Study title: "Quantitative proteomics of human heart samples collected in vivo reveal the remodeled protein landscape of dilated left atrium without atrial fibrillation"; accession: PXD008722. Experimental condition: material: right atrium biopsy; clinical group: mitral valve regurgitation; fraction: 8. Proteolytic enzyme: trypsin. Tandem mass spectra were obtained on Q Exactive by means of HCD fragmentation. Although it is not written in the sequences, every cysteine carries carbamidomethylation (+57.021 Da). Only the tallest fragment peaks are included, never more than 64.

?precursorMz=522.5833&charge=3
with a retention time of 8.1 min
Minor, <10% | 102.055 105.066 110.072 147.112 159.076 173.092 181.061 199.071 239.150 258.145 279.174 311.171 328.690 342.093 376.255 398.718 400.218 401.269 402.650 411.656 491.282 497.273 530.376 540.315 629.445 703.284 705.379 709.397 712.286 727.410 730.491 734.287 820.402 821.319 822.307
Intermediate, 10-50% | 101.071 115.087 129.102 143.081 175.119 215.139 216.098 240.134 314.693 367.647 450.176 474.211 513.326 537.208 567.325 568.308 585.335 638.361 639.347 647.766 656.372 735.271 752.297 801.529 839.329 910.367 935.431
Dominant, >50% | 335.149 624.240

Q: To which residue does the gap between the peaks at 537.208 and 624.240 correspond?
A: The residue matching the gap of 87.032 is serine (S), residue mass 87.032.

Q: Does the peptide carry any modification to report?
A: No, nothing to report.

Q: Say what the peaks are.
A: 101.071 a1, 115.087 int(AA-CO), 143.081 int(AA), 159.076 int(SA), 175.119 y1, 216.098 int(SQ), 239.150 b2-H2O, 240.134 b2-NH3, 258.145 int(SAV), 328.690 b7++, 335.149 y2, 367.647 y6-H2O++, 398.718 b9-H2O++, 411.656 y7-NH3++, 450.176 y3, 497.273 b5-NH3, 537.208 y4, 567.325 b6-H2O, 568.308 b6-NH3, 585.335 b6, 624.240 y5, 638.361 b7-H2O, 639.347 b7-NH3, 656.372 b7, 709.397 b8-H2O, 727.410 b8, 734.287 y6-H2O, 735.271 y6-NH3, 752.297 y6, 821.319 y7-H2O, 822.307 y7-NH3, 839.329 y7, 910.367 y8

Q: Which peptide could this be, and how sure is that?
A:
1. QKSAVAAASQSSDCR - confident